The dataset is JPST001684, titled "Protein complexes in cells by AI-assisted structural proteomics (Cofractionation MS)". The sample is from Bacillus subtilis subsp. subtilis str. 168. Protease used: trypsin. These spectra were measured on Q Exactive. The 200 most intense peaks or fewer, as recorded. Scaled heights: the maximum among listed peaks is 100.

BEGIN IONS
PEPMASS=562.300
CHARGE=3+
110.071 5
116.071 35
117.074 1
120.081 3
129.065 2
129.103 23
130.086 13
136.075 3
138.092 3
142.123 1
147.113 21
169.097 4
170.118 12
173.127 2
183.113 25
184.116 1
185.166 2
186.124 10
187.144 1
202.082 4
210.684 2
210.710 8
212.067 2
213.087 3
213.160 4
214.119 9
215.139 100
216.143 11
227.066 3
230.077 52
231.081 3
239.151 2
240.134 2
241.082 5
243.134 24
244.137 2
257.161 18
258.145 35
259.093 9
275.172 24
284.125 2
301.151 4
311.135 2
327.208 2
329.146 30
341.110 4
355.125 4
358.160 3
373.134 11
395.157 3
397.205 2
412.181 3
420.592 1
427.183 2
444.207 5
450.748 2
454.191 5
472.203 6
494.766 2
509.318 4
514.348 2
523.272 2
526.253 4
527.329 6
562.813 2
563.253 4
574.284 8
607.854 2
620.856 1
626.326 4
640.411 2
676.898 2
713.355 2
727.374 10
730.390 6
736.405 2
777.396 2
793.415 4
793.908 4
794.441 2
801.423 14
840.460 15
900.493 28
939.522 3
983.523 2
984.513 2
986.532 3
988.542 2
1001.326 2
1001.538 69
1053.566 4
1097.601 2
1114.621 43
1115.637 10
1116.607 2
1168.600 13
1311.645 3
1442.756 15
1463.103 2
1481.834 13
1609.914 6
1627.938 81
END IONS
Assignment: VE(me)DNVLTVARPSDQK (highly likely)
Mods: methylation on E2; Explained intensity: 63%; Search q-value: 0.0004; From protein: Large ribosomal subunit protein uL6 (rplF, P46898); Protein's organism: Bacillus subtilis; Neutral mass: 1683.878 Da
Assigned peaks:
129.103 y1-H2O
130.086 y1-NH3
138.092 y2++
147.113 y1
185.166 int. VL-CO
186.124 int. NV-CO
202.082 int. DN-CO
213.160 int. VL
214.119 int. NV
215.139 a2
216.143 a2 13C
230.077 int. DN
231.081 int. DN 13C
241.082 int. E(me)D-H2O
243.134 b2
244.137 b2 13C
257.161 y2-H2O
258.145 y2-NH3
259.093 int. E(me)D
275.172 y2
329.146 int. DNV
355.125 int. E(me)DN-H2O
358.160 b3
373.134 int. E(me)DN
444.207 a4
450.748 y8++
454.191 b4-H2O
472.203 b4
574.284 y5
713.355 y6-NH3
730.390 y6
793.415 y14++
801.423 y7
900.493 y8
983.523 y9-H2O
984.513 y9-NH3
1001.538 y9
1097.601 y10-NH3
1114.621 y10
1442.756 y13